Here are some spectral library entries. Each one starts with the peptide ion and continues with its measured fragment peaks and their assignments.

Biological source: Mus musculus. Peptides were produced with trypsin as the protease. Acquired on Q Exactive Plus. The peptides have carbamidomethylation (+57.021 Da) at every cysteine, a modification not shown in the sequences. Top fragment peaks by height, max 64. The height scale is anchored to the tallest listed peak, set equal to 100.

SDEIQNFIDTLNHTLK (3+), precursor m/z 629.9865
130.086,5.23 <y1-NH3>|131.081,4.48|136.075,17.88|146.096,50.63
147.112,9.82 <y1>|157.060,38.09|175.071,20.68 <a2>|175.119,23.95
185.056,3.12 <b2-H2O>|188.143,3.50|197.128,10.24|203.066,49.93 <b2>
215.138,13.66|217.080,3.00|225.100,2.96|225.122,6.18
226.083,2.93|231.113,9.64|231.185,3.33|233.164,3.86
234.123,13.84|242.149,11.80|243.108,10.16|245.077,4.88
245.124,3.38|259.180,77.20|272.171,61.77|287.173,19.42
332.108,37.70 <b3>|332.147,3.17|332.161,3.37|344.196,43.82
345.154,4.91|361.243,5.11 <y3>|373.152,4.71|375.197,3.38
387.271,13.68|390.177,4.67 <int(QNF)>|403.199,3.64|415.268,10.44
443.265,4.67|458.240,3.77|498.303,5.08 <y4>|502.299,3.70
601.334,3.18 <y10++>|612.346,11.05 <y5>|615.381,11.25|713.868,3.45 <y12-NH3++>
716.429,12.61|724.387,3.83|725.421,4.66 <y6>|795.399,5.18
817.477,55.62|826.474,14.86 <y7>|866.395,3.33|867.397,3.64
916.547,9.38|923.485,12.37 <y8-H2O>|941.499,43.75 <y8>|942.515,17.98
973.565,100.00|1054.597,22.57 <y9>|1201.662,5.08 <y10>|1316.705,4.71
Confidence: very high

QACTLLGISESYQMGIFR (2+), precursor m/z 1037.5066
155.082,4.22|159.092,7.81|172.108,5.68 <a2>|175.119,12.32 <y1>
182.092,5.50 <b2-H2O>|200.103,7.31 <b2>|242.149,3.66|247.107,5.42
262.085,3.99 <int(CT)>|264.135,7.48|283.140,3.51|315.111,4.10 <int(ACT-H2O)>
322.187,9.82 <y2>|333.123,3.68 <int(ACT)>|335.135,15.42|342.124,4.58 <b3-H2O>
343.107,8.15 <b3-NH3>|352.162,3.37|353.146,9.00|357.158,6.30 <int(CTL-H2O)>
360.133,9.64 <b3>|375.170,6.89 <int(CTL)>|426.144,16.04|428.197,7.43
430.145,3.74|443.172,8.37 <b4-H2O>|444.154,12.74 <b4-NH3>|461.182,4.29 <b4>
492.295,10.22 <y4>|527.210,3.65|529.245,4.83|531.288,4.71
539.228,16.43|543.226,4.61|546.271,3.89 <a5>|556.252,10.81 <b5-H2O>
557.242,10.25 <b5-NH3>|574.268,6.48 <b5>|611.340,5.67|614.267,6.49
623.335,7.07 <y5>|659.353,6.79|669.338,4.57 <b6-H2O>|670.328,4.02 <b6-NH3>
726.364,6.51 <b7-H2O>|727.350,5.62 <b7-NH3>|744.378,4.24 <b7>|751.394,5.13 <y6>
772.432,4.08|885.518,3.59|909.503,3.94|914.454,7.87 <y7>
1001.488,15.21 <y8>|1028.497,4.62 <p-H2O++>|1130.536,12.74 <y9>|1217.564,66.94 <y10>
1330.647,20.98 <y11>|1338.656,4.80|1339.672,5.61|1387.670,100.00 <y12>
1500.751,47.44 <y13>|1613.839,12.50 <y14>|1714.883,10.47 <y15>|1874.906,5.59 <y16>
Confidence: very high